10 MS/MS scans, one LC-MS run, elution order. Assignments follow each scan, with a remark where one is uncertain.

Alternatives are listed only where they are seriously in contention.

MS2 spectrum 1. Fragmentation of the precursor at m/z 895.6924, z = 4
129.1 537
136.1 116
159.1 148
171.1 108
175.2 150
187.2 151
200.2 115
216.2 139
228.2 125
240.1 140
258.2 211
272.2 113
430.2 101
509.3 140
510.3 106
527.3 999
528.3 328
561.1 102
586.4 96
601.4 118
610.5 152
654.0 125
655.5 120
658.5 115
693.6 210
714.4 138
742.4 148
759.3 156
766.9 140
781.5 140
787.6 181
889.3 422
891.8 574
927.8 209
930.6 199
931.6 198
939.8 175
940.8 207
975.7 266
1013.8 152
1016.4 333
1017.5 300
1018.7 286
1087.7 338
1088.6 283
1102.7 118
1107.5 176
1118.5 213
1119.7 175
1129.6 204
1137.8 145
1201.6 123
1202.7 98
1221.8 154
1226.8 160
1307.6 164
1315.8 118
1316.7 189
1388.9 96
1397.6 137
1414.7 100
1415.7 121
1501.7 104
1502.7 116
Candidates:
* ARLGEASDSELADADKASVASEVSTTSSTSKPPTGR picked at isotope +1 [0.99]
Fragment annotation:
527.3	y5 or b5
1087.7	b22++
1016.4	b10
975.7	y20++ or b30+++
1118.5	y11
693.6	y21+++ or b14++
1129.6	b11
930.6	y9
610.5	y12++
175.2	y1
742.4	y7
228.2	b2
654.0	y13++
1201.6	y12-H2O
655.5	y6
1315.8	b13
1502.7	b15 13C
658.5	b13++
1501.7	b15
430.2	y4
1202.7	y12-H2O 13C

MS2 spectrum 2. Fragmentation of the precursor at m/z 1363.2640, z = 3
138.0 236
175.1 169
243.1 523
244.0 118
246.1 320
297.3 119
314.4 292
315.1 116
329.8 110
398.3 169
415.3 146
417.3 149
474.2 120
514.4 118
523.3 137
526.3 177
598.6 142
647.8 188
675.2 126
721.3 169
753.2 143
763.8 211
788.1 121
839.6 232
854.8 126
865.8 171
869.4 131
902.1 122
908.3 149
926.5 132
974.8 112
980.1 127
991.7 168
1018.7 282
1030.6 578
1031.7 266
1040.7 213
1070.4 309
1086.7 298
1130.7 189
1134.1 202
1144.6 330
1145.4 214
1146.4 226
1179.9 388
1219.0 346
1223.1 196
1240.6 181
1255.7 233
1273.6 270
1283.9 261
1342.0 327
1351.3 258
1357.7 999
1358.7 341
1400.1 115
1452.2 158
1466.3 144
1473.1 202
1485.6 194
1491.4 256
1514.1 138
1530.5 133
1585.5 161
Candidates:
* NQATSASSEKDNDDDQSDKGTYTIELENPNSEEVEAR picked at isotope +1 [0.70]
* N(+0.98)QATSASSEKDNDDDQSDKGTYTIELENPNSEEVEAR [0.05]
* NQATSASSEKDN(+0.98)DDDQSDKGTYTIELENPNSEEVEAR [0.05]
* anything else [0.20]
A deamidated peptide is hard to tell from a heavier isotope of the unmodified one.
Fragment annotation (first sequence):
1030.6	y9
243.1	b2
1179.9	b22++
1144.6	y10
246.1	y2
1273.6	y11
1031.7	y9 13C
1351.3	b25++
1145.4	y10 13C
398.3	b4-NH3
175.1	y1
415.3	b4
474.2	y4

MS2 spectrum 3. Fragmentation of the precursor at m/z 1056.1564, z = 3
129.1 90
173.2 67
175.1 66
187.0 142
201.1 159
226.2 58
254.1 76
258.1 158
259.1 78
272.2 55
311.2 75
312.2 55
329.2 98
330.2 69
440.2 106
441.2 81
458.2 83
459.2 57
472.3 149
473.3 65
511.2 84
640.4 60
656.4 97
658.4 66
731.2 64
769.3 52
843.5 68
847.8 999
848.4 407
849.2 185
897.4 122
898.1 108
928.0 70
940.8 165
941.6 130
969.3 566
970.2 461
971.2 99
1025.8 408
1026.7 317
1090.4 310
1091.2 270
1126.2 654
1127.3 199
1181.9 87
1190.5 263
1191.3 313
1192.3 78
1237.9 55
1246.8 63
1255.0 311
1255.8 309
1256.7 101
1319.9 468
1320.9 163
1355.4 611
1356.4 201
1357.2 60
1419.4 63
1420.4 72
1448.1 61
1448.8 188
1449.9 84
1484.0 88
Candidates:
* EAAGEAEEEAELGSVPGGERPAGEGQ(+0.98)GEPSLR [0.25]
* anything else [0.75]
Fragment annotation:
847.8	y17++
1126.2	y23++
1355.4	y27++
969.3	y20++ or b10-H2O
1319.9	y26++
1025.8	y21++
1255.0	b26++ or y25++
1090.4	y22++
1190.5	b25++ or y24++
940.8	y19++ or y28-H2O+++
201.1	b2
472.3	y4
897.4	y18++
440.2	b5-H2O
329.2	b4
1484.0	y30++ or y14
511.2	b6-H2O
458.2	b5
254.1	b3-H2O
311.2	b4-H2O
173.2	a2
175.1	y1
473.3	y4 13C
1448.1	y29++
272.2	b3

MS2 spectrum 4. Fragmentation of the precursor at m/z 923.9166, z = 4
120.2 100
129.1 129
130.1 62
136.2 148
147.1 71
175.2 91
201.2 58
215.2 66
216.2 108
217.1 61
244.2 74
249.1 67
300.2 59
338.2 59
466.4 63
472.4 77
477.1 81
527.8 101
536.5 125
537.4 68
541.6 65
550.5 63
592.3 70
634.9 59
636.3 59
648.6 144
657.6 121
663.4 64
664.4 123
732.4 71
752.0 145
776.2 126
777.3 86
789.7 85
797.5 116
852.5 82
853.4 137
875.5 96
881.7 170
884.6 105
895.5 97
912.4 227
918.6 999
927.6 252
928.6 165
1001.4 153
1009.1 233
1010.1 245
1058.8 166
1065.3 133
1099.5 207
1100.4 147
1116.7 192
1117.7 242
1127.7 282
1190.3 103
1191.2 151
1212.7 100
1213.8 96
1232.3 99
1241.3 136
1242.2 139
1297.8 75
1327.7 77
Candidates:
* IQGHSEENGFITFSQYSSESDTTADYTTEKYR picked at isotope +1 [0.85]
* anything else [0.15]
Fragment annotation:
918.6	y16-H2O++
927.6	y16++
1009.1	y17++
1099.5	b10
1116.7	y19++
136.2	immonium Y
1100.4	b10 13C
776.2	y13++
657.6	b12++
797.5	y6
1190.3	y20++
120.2	immonium F
1212.7	b11
895.5	b8
1213.8	b11 13C
175.2	y1
477.1	b9++
732.4	y12++
466.4	y3
550.5	b10++
338.2	y2

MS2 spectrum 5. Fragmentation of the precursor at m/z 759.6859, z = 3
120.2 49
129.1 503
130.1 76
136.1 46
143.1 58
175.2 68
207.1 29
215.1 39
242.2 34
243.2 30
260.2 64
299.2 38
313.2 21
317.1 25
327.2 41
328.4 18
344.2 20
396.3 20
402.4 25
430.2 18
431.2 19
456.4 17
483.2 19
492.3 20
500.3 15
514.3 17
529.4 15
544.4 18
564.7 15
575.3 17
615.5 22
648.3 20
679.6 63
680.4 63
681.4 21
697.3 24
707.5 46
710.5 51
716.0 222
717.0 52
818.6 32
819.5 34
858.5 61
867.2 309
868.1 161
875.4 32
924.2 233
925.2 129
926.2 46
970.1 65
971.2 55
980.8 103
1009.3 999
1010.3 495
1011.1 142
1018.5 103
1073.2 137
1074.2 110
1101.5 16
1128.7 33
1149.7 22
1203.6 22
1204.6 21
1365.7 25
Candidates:
* MKGLNPFERDSMYSQMWR picked at isotope +1 [0.98]
Fragment annotation:
1009.3	y16++
867.2	y13++
924.2	y14++
716.0	y17+++
1073.2	y17++
980.8	y15++
175.2	y1
260.2	b2
680.4	y10++
120.2	immonium F
136.1	immonium Y
707.5	y5
299.2	b3-H2O
242.2	b2-H2O
818.6	y12++
317.1	b3
1203.6	y9
1204.6	y9 13C
344.2	y2-NH3
492.3	y3
430.2	b4

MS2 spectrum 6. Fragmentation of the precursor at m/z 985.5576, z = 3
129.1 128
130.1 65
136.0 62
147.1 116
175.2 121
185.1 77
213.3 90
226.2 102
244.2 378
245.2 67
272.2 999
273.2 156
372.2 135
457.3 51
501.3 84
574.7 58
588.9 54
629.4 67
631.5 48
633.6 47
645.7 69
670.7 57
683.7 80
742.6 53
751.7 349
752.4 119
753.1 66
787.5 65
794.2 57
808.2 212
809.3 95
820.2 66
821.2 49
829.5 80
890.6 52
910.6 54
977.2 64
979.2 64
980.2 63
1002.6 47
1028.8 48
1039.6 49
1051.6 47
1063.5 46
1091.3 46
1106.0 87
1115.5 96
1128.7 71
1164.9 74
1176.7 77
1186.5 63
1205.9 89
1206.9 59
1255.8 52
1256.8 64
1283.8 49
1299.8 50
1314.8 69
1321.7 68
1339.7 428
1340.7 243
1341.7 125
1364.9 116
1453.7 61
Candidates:
* VILPPRPGPQPLVHIPEEGVQAGAGLSPK picked at isotope +1 [0.85]
* anything else [0.15]
Fragment annotation:
1339.7	y14
244.2	y2
751.7	b14++
1340.7	y14 13C
808.2	b15++
129.1	y1-H2O
752.4	b21+++
1364.9	b13
147.1	y1
226.2	y2-H2O
213.3	b2
501.3	y5
185.1	a2
1314.8	y26++
1321.7	y14-H2O
629.4	y7
742.6	b14-H2O++
1255.8	b25++
1091.3	y22++

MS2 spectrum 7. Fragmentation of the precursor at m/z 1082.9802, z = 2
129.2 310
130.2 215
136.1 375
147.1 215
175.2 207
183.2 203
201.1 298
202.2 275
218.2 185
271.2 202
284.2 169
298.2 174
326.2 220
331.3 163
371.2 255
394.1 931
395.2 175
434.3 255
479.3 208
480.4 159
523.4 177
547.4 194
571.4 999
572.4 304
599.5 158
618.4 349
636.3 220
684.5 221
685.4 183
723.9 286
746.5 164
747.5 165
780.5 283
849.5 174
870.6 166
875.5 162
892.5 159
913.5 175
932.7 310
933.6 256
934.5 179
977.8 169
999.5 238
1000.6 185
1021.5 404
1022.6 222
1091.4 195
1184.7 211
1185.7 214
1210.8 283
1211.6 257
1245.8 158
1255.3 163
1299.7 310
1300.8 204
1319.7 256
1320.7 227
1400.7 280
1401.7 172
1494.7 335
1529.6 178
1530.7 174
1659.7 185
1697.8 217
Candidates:
* YDDIEETNYFQ(+0.98)QASELAK [0.55]
* YDDIEETNYFQQ(+0.98)ASELAK [0.35]
* YDDIEETN(+0.98)YFQQASELAK [0.05]
The fragments leave the site open.
Fragment annotation (first sequence):
394.1	b3
618.4	y6
1299.7	y11
129.2	y1-H2O
201.1	y2-NH3
1400.7	y12
636.3	b5
147.1	y1
1185.7	y10
479.3	a4
1300.8	y11 13C
547.4	y5
218.2	y2
1529.6	b12-H2O or y13
395.2	b3 13C
1401.7	y12 13C
746.5	y7
331.3	y3
875.5	y8

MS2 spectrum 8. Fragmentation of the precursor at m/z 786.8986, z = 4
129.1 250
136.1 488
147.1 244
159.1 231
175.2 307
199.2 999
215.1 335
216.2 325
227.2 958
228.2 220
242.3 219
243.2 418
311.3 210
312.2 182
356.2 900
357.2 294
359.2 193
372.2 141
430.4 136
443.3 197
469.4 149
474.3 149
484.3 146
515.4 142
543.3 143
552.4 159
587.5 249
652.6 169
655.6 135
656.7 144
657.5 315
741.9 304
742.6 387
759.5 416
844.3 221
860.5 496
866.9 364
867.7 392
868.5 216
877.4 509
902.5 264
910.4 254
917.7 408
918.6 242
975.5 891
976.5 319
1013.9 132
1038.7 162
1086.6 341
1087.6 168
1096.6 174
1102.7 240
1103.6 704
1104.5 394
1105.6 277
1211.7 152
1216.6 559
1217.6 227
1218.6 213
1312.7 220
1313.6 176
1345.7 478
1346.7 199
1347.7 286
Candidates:
* NTLNPVWNEELTYSGITDDDITHKVLR picked at isotope +1 [0.98]
Fragment annotation:
136.1	immonium Y
917.7	y16++
866.9	y15++ or y7
175.2	y1
741.9	y13++
159.1	immonium W
1312.7	y11
311.3	b3-H2O
443.3	b4
1313.6	y11 13C
1096.6	y9
652.6	y5
1038.7	y18++
1211.7	y10
515.4	y4

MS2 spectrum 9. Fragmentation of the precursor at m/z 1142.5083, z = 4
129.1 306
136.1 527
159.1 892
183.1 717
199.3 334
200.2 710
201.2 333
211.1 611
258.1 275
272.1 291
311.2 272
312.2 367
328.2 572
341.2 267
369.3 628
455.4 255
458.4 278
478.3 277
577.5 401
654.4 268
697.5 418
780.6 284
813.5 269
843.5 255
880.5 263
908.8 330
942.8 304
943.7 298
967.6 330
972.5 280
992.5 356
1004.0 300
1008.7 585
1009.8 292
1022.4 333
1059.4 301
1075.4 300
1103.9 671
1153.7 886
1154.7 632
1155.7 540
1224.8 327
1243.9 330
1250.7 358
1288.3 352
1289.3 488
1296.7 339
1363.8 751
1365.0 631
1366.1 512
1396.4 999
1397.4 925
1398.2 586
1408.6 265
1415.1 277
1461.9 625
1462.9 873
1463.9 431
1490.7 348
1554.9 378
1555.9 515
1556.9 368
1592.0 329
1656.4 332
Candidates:
* AQQYYFDAAEAEAWMSEQELYMMSEEKAKDEQSAVSMLK picked at isotope +1 [0.75]
* AQQYYFDAAEAEAWMSEQELYMMSEEKAKDEQ(+0.98)SAVSMLK [0.05]
* anything else [0.20]
A deamidated peptide is hard to tell from a heavier isotope of the unmodified one.
Fragment annotation (first sequence):
1396.4	y24++
159.1	immonium W
1363.8	b35+++
200.2	b2
1103.9	y28+++
1461.9	y25++
328.2	b3
136.1	immonium Y
577.5	y5
1554.9	y26++
992.5	y9
1288.3	y22++
129.1	y1-H2O
478.3	y4
311.2	b3-NH3
654.4	b5

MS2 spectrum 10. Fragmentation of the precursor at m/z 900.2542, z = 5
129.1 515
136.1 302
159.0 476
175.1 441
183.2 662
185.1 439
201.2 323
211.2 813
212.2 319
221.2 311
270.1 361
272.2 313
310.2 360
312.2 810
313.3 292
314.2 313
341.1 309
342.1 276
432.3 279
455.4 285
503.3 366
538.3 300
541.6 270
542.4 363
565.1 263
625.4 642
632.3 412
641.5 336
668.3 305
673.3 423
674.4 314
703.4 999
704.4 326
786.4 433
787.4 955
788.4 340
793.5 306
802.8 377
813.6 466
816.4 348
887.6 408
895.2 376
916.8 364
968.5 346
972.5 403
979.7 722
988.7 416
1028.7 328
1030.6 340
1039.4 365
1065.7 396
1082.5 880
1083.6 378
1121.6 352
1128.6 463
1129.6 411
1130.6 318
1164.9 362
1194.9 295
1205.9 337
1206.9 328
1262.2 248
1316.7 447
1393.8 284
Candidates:
* RSWQDLIETPLTSSGLHYLQTLPLEDSVFSDSAAISPEHR picked at isotope +1 [0.90]
Fragment annotation:
1082.5	y10
312.2	y2
625.4	y5
129.1	a1
159.0	immonium W
1316.7	y12
175.1	y1
786.4	b6
673.3	b5
1083.6	y10 13C
136.1	immonium Y
538.3	y4
541.6	y10++
565.1	b9++

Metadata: The biological source of the sample is Mus musculus. Protease: trypsin. The mass spectrometer used was Orbitrap Fusion Lumos, with HCD as the fragmentation method. Fragments were measured at unit resolution, so match them within 0.5 m/z.